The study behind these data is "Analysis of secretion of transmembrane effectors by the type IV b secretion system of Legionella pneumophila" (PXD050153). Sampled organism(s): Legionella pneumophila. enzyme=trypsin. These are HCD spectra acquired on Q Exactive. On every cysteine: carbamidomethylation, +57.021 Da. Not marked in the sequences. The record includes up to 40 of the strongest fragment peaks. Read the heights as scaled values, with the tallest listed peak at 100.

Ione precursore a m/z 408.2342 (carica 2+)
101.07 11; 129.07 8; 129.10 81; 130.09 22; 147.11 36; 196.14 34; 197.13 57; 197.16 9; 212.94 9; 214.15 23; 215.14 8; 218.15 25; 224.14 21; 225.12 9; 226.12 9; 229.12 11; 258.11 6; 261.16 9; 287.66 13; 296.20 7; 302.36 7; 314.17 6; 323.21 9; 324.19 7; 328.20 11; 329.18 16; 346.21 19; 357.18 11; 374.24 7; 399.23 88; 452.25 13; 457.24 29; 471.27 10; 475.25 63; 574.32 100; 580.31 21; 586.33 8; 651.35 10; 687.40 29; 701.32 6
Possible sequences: {"QLVEQAK": "very high"}
Molecular formula: C35H62N10O12; Theoretical neutral mass: 814.4549 Da; Mass error: -1.2 ppm; Matched intensity: 78%; Bonds covered: 6 of 6; Protein match: Adenosine monophosphate-protein hydrolase SidD (sidD, Q5ZSQ2); Protein positions: 310-316; Taxon: Legionella pneumophila; Order not fixed by the main ion series: none
Matched peaks:
101.07 11 <a_1>; 129.07 8 <?>; 129.10 81 <y_1-H2O>; 130.09 22 <y_1-NH3>; 147.11 36 <y_1>; 196.14 34 <?>; 197.13 57 <?>; 197.16 9 <?>; 212.94 9 <?>; 214.15 23 <a_2>; 215.14 8 <?>; 218.15 25 <y_2>; 224.14 21 <b_2-H2O>; 225.12 9 <b_2-NH3>; 226.12 9 <?>; 229.12 11 <internal VE>; 258.11 6 <internal EQ>; 261.16 9 <?>; 287.66 13 <y_5²⁺>; 296.20 7 <?>; 302.36 7 <?>; 314.17 6 <?>; 323.21 9 <b_3-H2O>; 324.19 7 <b_3-NH3>; 328.20 11 <y_3-H2O>; 329.18 16 <y_3-NH3>; 346.21 19 <y_3>; 357.18 11 <internal VEQ>; 374.24 7 <?>; 399.23 88 <precursor-H2O²⁺>; 452.25 13 <b_4-H2O>; 457.24 29 <y_4-H2O>; 471.27 10 <?>; 475.25 63 <y_4>; 574.32 100 <y_5>; 580.31 21 <b_5-H2O>; 586.33 8 <?>; 651.35 10 <b_6-H2O>; 687.40 29 <y_6>; 701.32 6 <?>